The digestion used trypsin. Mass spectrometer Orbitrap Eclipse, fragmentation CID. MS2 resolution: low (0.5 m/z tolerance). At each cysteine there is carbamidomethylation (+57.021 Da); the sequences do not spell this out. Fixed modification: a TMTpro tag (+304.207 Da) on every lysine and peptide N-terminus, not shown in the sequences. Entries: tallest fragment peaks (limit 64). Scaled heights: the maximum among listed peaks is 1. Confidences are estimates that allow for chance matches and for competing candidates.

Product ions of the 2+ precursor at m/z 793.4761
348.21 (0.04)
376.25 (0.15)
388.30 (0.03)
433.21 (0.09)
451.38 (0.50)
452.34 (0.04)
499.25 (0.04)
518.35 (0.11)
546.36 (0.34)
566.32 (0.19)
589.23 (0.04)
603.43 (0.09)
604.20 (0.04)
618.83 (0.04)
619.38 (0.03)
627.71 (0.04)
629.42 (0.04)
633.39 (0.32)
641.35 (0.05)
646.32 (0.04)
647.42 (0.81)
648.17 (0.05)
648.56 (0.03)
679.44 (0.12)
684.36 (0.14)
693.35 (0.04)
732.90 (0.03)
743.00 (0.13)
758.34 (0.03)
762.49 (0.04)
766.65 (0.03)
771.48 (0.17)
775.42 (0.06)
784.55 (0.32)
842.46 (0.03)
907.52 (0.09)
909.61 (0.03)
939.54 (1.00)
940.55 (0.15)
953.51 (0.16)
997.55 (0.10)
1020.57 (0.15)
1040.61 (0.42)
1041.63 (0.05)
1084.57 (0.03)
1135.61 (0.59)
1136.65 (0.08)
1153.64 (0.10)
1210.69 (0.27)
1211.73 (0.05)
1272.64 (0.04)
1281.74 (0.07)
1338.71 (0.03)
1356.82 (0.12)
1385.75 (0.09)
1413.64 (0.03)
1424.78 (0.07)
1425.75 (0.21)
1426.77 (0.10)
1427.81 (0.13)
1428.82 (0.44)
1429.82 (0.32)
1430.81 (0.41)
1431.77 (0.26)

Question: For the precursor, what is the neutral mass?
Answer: The neutral mass is 1584.938 Da, from (m/z − 1.00728) × 2.

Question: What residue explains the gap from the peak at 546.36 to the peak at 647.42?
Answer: Observed difference: 101.06. Matching residue: threonine (T). Residue mass: 101.05.

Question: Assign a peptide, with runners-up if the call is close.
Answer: AGLTPYLDK
Certainty: very high
Close rivals: none in contention

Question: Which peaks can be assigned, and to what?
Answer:
ion	m/z
a1	348.21
b1	376.25
b2	433.21
y1	451.38
y1 isotope	452.34
a3	518.35
b3	546.36
y2	566.32
a4	619.38
b4-H2O	629.42
b4	647.42
y3	679.44
prec-H2O 2+	784.55
y4	842.46
b6	907.52
y5	939.54
y5 isotope	940.55
b7	1020.57
y6	1040.61
y6 isotope	1041.63
b8	1135.61
y7	1153.64
y8	1210.69
y8 isotope	1211.73

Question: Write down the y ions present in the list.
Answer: y1, y2, y3, y4, y5, y6, y7 and y8.

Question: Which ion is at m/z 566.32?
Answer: Assignment for m/z 566.32: y2, i.e. the last 2 residues (DK), charge 1+.

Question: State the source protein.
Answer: Aconitate hydratase (acnA, A0ABY3WH44), residues 498 to 506; number of other genes with the same peptide: 1.

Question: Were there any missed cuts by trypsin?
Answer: Zero.